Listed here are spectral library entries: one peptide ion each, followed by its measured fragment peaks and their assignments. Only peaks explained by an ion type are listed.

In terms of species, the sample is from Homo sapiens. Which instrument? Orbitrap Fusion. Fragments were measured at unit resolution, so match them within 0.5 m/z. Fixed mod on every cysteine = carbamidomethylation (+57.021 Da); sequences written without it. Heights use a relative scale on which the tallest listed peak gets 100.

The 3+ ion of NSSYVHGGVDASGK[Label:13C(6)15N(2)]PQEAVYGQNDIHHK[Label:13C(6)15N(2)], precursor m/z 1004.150
202.1 39 b2
271.0 33 b3-H2O
274.2 27 y2-H2O
292.1 66 y2
429.3 52 y3
452.2 27 b4
542.3 39 y4
688.2 46 b6
745.2 33 b7
821.0 58 y23^3
822.6 87 y14^2
901.4 27 b9
953.1 24 b27^3
956.4 62 y8
957.5 30 y8 isotope
1016.5 40 b10
1017.4 24 b10 isotope
1087.4 26 b11
1119.5 89 y9
1133.7 35 y21^2
1162.3 96 y22^2
1218.5 38 y10
1230.8 100 y23^2
1280.3 30 y24^2
1289.6 28 y11
1367.5 40 b14
1643.7 44 y14
P(correct): 0.99

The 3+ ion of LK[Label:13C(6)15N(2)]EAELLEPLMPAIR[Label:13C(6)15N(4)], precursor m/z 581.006
185.1 16 y1
233.7 16 y4^2
250.2 5 b2
280.2 4 y2-H2O
298.1 4 y2
361.2 4 b3-H2O
369.2 6 y3
379.2 7 b3
403.4 3 b7^2
404.3 19 y7^2
448.3 16 y4-H2O
466.3 100 y4
467.3 16 y4 isotope
561.3 3 b5-H2O
597.3 57 y5
598.3 17 y5 isotope
664.4 4 a6
674.4 5 b6-H2O
692.4 25 b6
710.5 23 y6
711.5 8 y6 isotope
805.5 14 b7
807.5 84 y7
808.4 30 y7 isotope
918.5 5 y8-H2O
934.5 14 b8
935.5 8 b8 isotope
936.5 10 y8
937.5 4 y8 isotope
1144.6 4 b10
1145.5 3 b10 isotope
P(correct): 0.99

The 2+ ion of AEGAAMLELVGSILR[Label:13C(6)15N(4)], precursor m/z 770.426
173.1 13 a2
185.1 19 y1
201.1 21 b2
258.1 39 b3
298.2 17 y2
301.1 11 a4
311.1 13 b4-H2O
329.1 17 b4
372.1 9 a5
383.2 8 b5-NH3
400.1 10 b5
498.3 10 y4
513.2 8 b6-H2O
531.3 10 b6
538.3 8 y5-NH3
555.3 49 y5
556.3 10 y5 isotope
654.4 33 y6
655.4 11 y6 isotope
767.4 42 y7
896.5 73 y8
897.4 24 y8 isotope
1009.6 100 y9
1010.6 40 y9 isotope
1140.6 63 y10
1141.6 34 y10 isotope
1211.6 43 y11
1212.6 22 y11 isotope
1339.7 23 y13
1340.7 13 y13 isotope
P(correct): 0.99